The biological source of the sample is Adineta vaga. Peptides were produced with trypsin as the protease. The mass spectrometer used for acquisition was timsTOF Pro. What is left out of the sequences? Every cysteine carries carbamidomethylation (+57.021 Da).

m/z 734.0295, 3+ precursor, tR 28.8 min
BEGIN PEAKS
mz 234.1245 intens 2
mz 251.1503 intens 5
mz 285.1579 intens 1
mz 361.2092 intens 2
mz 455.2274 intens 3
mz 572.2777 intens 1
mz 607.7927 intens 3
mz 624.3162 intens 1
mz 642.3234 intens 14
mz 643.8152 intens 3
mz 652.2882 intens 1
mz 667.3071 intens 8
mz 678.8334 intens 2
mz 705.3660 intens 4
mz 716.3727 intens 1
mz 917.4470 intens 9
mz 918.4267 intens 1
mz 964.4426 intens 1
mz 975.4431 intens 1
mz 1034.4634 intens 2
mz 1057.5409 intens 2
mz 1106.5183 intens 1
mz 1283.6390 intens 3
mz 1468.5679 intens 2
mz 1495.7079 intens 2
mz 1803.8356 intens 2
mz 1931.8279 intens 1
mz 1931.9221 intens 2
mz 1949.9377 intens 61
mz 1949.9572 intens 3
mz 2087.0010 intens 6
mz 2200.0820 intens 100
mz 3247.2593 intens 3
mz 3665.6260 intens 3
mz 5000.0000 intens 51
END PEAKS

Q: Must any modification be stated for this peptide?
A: None to report.

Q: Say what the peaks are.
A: 361.2092 (y3+ +VDK), 285.1579 (y5++ +HA), 716.3727 (y6+ +F), 1057.5409 (y10+), 1283.6390 (y12+ +PE), 642.3234 (y12++), 1495.7079 (y14+ +PD), 1949.9377 (y18+), 2087.0010 (y19+ +H), 251.1503 (b2+ +LH), 705.3660 (b6+), 917.4470 (b8+ +PD), 572.2777 (b10++ +PE), 607.7927 (b11++ +A), 678.8334 (b13++ +AA), 918.4267 (y17-NH3++), 1931.9221 (y18-H2O+), 2200.0820 (p+), 455.2274 (internal-PDKN), 667.3071 (internal-PDKNPD)

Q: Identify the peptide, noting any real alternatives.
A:
1. LHPDKNPDPEAAAQFHAVDK	0.99

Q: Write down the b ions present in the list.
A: b2, b6, b8, b10, b11 and b13.

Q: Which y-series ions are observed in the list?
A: y3, y5, y6, y10, y12, y14, y18 and y19.

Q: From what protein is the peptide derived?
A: J domain-containing protein (EDS130_LOCUS5548, A0A814FA27, Adineta ricciae), residues 48 to 67; number of other genes with the same peptide: 1.

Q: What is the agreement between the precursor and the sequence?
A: Calc. m/z 734.0309, error -1.9 ppm.